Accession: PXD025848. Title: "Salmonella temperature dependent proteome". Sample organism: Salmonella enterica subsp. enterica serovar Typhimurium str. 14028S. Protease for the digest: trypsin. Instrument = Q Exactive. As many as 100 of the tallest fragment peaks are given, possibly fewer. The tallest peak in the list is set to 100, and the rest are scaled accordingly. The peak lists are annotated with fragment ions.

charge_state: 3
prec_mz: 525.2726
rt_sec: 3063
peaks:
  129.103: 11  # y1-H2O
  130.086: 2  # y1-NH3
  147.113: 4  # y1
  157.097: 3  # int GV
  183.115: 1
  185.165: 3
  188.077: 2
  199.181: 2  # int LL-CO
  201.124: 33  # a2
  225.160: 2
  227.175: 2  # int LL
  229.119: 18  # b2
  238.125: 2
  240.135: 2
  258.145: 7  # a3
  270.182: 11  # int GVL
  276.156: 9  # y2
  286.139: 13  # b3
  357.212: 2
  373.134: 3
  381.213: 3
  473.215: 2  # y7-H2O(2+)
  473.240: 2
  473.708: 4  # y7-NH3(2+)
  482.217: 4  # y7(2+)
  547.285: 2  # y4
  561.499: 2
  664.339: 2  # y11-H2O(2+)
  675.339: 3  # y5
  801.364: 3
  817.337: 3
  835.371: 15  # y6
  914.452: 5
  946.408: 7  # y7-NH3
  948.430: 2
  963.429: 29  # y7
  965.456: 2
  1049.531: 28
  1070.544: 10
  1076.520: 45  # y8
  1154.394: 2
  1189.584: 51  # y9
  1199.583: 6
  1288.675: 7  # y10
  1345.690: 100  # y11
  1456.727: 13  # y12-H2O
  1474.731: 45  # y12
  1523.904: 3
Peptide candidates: {"VEGVLLQC[Carbamidomethyl]QRDEK": "confident, 99%"}
PTMs: carbamidomethylation on C8; Elemental formula: C65H112N20O23S; Precursor mass error: +1.9 ppm; Share of listed intensity explained: 84%; Bond coverage: 11 of 12; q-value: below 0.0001; Stretches of unproven order: R10-D11